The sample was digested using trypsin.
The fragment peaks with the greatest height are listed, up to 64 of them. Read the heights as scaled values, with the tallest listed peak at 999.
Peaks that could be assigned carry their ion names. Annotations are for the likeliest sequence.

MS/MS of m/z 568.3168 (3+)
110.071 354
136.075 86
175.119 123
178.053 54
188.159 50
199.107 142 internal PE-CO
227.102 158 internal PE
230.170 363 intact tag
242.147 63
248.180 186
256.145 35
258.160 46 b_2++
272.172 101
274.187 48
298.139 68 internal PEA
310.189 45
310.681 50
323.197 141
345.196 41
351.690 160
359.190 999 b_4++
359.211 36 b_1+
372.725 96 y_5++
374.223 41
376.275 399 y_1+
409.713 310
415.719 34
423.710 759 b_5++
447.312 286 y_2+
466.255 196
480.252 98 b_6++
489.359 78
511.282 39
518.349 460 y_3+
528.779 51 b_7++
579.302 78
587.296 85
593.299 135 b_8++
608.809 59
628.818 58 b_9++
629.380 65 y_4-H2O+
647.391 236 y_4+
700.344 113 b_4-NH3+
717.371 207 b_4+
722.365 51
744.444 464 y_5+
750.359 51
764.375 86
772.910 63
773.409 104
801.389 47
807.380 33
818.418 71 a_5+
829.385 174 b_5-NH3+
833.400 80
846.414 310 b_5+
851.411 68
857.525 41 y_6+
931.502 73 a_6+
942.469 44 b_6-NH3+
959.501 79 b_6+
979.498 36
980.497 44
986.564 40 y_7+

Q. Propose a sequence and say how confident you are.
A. [TMT6plex]-ERSDEIPEAAK[TMT6plex] (prob. 0.99)

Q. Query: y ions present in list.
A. y1, y2, y3, y4, y5, y6 and y7.